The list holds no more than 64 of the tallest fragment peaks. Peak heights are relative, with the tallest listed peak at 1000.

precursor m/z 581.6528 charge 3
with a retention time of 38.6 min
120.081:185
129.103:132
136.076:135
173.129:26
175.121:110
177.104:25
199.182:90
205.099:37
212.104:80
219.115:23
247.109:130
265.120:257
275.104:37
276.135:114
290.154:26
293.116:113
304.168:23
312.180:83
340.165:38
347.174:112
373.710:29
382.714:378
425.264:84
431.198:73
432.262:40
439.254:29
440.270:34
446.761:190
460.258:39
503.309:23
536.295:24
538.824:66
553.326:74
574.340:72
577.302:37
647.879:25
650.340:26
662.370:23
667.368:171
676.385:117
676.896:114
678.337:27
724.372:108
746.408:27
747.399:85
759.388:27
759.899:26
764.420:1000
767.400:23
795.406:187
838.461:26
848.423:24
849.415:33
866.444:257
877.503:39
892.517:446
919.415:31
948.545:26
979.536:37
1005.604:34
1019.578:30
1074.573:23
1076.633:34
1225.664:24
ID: KEYVGFAALPNQLHR [0.99]
PTMs: none; Calculated monoisotopic mass: 1741.9264 Da; Mass error: +5.8 ppm; Bonds covered: 10 of 14; Protein: Septin-1 (SEPTIN1, Q8WYJ6); Taxon: Homo sapiens; Observed mass: 1741.937 Da; Order taken from the database: K1-G5
Annotation:
175.121: y1
312.180: y2
425.264: y3
553.326: y4
667.368: y5
764.420: y6
382.714: y6++
877.503: y7
439.254: y7++
948.545: y8
1019.578: y9
577.302: b5
724.372: b6
795.406: b7
866.444: b8
979.536: b9
536.295: y4-NH3
650.340: y5-NH3
747.399: y6-NH3
848.423: b8-H2O
849.415: b8-NH3
177.104: internal GF-CO
205.099: internal GF
212.104: internal PN
219.115: internal FA
265.120: internal EY-CO
275.104: internal EY-H2O
276.135: internal GFA
290.154: internal FAA
293.116: internal EY
304.168: internal VGF
340.165: internal PNQ
347.174: internal GFAA
120.081: imm. F
136.076: imm. Y

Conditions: Organism: Homo sapiens. Frag. method: HCD.